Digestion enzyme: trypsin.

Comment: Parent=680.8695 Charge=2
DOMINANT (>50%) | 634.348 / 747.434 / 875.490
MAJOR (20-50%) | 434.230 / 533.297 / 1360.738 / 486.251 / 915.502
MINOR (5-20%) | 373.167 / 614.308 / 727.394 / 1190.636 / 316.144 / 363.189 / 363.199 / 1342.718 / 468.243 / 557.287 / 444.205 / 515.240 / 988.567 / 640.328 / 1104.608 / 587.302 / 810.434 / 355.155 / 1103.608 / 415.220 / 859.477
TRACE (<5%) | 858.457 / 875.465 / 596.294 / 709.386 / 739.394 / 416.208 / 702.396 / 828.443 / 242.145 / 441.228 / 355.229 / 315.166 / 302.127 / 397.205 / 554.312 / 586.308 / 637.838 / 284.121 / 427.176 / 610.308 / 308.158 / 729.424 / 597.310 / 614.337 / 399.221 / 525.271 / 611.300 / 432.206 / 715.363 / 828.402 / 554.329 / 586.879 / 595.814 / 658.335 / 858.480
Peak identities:
y3	363.20
y4	434.23
y5	533.30
y6	634.35
y7	747.43
y8	875.49
y9	988.57
y10	1103.61
y11	1190.64
y11^2	595.81
b4	373.17
b5	486.25
b6	614.31
b7	727.39
b8	828.44
y7-H2O	729.42
y8-NH3	858.46
y11-NH3^2	587.30
b4-H2O	355.16
b5-H2O	468.24
b6-H2O	596.29
b7-H2O	709.39
b8-H2O	810.43
parent	1360.74
int LQL	355.23
int SDLQ	444.21
y10+i	1104.61
Assignment: AVSDLQLTVASTR (confident)
Modified residues: none
Elemental formula: C57H101N17O21
Backbone bonds with an ion: 9 of 12
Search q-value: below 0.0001